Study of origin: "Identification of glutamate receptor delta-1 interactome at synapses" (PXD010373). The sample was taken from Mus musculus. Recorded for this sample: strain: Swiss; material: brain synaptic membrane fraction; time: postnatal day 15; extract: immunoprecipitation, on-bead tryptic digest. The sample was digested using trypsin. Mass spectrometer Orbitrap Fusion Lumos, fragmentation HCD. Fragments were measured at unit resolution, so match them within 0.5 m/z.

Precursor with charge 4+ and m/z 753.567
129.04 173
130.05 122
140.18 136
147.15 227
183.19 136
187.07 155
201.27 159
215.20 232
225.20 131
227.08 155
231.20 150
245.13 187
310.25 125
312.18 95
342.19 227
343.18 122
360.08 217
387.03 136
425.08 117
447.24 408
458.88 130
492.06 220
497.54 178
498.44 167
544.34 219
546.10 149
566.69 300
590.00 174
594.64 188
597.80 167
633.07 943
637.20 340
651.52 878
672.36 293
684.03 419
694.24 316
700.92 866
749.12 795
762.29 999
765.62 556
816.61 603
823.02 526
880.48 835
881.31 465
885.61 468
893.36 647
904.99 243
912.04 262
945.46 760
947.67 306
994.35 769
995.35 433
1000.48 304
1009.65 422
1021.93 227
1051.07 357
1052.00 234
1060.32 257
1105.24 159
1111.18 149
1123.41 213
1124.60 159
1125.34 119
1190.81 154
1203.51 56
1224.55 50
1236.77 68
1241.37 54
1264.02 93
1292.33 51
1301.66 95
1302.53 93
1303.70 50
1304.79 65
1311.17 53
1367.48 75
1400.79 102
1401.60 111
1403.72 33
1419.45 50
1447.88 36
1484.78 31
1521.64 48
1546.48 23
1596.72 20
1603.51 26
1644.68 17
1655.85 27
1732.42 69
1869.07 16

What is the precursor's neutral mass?
3010.239 Da, which is the difference m/z − 1.00728 multiplied by 4.

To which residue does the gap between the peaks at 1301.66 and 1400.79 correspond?
The interval measures 99.13 and matches valine (V), residue mass 99.07.

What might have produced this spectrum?
WTHDKYQGDGIVEDDEETMENNEEK 99%

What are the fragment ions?
m/z 129.04: y1-H2O
m/z 147.15: y1
m/z 387.03: y3-H2O
m/z 425.08: b3
m/z 447.24: y7^2
m/z 566.69: b9^2
m/z 594.64: b10^2
m/z 633.07: y5
m/z 651.52: b11^2
m/z 700.92: b12^2
m/z 749.12: precursor-H2O^4
m/z 762.29: y6
m/z 765.62: b13^2
m/z 823.02: b14^2
m/z 880.48: b15^2
m/z 893.36: y7
m/z 994.35: y8
m/z 995.35: y8 13C
m/z 1000.48: b17-H2O^2
m/z 1009.65: b17^2
m/z 1051.07: b18-H2O^2
m/z 1060.32: b18^2
m/z 1123.41: y9
m/z 1124.60: y9 13C
m/z 1125.34: b19^2
m/z 1236.77: y21^2
m/z 1301.66: b11
m/z 1302.53: b11 13C
m/z 1367.48: y11
m/z 1400.79: b12
m/z 1401.60: b12 13C
m/z 1644.68: b14

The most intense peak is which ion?
m/z 762.29 is y6: the last 6 residues (ENNEEK), charge 1+.

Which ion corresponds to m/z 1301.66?
m/z 1301.66 represents b11, namely the first 11 residues (WTHDKYQGDGI), charge 1+.

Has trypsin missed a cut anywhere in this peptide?
1, on the C-terminal side of K5.

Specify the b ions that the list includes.
b3, b9, b10, b11, b12, b13, b14, b15, b17, b18 and b19.